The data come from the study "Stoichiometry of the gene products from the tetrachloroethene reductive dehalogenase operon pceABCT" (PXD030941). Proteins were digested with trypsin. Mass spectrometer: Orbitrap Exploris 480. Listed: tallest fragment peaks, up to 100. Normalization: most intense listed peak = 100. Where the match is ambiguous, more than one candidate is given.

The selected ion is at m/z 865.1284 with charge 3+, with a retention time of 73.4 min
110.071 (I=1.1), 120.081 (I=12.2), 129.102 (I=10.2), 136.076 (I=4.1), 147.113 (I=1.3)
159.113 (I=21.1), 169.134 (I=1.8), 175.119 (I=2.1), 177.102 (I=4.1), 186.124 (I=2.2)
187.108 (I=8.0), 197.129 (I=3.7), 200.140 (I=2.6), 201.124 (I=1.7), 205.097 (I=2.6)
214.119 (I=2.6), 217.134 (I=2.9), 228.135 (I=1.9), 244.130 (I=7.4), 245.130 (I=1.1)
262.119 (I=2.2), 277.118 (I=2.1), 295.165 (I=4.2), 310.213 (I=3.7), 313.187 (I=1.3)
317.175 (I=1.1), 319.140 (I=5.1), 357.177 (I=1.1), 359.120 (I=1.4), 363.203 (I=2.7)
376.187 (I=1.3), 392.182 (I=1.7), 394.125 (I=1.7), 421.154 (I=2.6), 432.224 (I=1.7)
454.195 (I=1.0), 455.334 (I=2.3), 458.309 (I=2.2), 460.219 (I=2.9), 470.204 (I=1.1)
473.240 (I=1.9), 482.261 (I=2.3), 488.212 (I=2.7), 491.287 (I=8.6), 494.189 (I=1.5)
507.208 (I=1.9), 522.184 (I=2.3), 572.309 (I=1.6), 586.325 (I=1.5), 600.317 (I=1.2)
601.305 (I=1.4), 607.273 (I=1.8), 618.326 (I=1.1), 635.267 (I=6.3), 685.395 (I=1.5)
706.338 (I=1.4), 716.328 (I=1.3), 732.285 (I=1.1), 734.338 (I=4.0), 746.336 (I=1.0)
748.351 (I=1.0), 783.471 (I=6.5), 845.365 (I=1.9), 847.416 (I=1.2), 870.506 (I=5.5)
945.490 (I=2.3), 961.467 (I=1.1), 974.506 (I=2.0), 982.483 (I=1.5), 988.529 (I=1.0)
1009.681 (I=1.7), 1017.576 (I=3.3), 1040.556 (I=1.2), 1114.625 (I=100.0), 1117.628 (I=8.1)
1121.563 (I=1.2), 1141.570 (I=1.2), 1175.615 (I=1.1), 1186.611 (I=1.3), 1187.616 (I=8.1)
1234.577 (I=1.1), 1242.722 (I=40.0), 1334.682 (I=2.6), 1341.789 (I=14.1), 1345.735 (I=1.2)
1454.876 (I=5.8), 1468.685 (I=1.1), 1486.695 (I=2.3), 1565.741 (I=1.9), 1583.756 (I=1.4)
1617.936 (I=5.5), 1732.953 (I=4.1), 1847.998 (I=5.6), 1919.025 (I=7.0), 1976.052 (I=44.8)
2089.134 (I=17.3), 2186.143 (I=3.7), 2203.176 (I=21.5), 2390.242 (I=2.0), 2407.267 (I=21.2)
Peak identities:
ion	m/z
y1	175.119
y4	458.309
y7	783.471
y8	870.506
y9	1017.576
y10	1114.625
y11	1242.722
y12	1341.789
y13	1454.876
y14	1617.936
y15	1732.953
y16	1847.998
y17	1919.025
y18	1976.052
y18++	988.529
y19	2089.134
y20	2203.176
y22	2407.267
b2	187.108
b3	244.130
b6	618.326
y20-NH3	2186.143
y22-NH3	2390.242
b5-NH3	488.212
b6-H2O	600.317
b12-H2O	1234.577
a2	159.113
internal PV-CO	169.134
internal GF-CO	177.102
internal PV	197.129
internal NL-CO	200.140
internal GF	205.097
internal PF-CO	217.134
internal NL	228.135
internal PF	245.130
internal FN	262.119
internal GFN	319.140
internal LGAD	357.177
internal GADD	359.120
internal DYL	392.182
internal DDY	394.125
internal GFNL	432.224
internal DDYL	507.208
immonium F	120.081
immonium Y	136.076
Best candidate: SVGFNLGADDYLVKPFSPVELGLR [99%]
Modified residues: none
Chemical formula: C120H185N29O35
Calculated monoisotopic mass: 2592.3588 Da
Intensity explained: 76%
Bond coverage: 18 of 23
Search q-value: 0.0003
Observed mass: 2592.363 Da
Order not fixed by the main ion series: S1-V2, P18-E20, L21-L23